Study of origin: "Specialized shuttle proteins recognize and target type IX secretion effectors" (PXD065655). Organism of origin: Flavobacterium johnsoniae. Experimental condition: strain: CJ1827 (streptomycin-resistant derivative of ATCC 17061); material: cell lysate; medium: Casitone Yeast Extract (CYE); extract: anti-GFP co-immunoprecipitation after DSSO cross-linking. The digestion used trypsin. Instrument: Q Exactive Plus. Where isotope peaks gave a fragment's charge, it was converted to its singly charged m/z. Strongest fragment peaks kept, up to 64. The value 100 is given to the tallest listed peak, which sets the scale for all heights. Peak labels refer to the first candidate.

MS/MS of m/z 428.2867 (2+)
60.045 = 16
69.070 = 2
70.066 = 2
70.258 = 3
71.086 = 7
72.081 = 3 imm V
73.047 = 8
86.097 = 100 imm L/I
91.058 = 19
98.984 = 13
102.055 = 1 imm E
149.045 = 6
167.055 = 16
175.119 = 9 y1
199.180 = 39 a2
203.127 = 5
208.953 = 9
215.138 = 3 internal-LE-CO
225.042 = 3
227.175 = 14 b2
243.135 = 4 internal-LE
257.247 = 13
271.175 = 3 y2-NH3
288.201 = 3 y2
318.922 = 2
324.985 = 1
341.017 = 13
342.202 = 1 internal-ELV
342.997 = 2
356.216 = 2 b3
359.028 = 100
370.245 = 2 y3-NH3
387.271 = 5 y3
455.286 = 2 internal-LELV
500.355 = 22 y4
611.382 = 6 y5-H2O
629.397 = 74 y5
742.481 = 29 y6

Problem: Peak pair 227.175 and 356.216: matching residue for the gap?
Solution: The two peaks differ by 129.041; this matches glutamate (E), residue mass 129.043.

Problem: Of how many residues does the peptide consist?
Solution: Residue count: 7.

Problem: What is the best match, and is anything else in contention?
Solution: ILELVLR
Confidence: 0.99

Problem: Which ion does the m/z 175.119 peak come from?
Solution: What appears at m/z 175.119 is y1, namely the last residue (R), charge 1+.

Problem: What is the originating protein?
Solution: Beta-glucosidase (SAMN05444388_104193, A0A1M5MJ24), residues 372 to 378.

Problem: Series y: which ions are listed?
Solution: y1, y2, y3, y4, y5 and y6.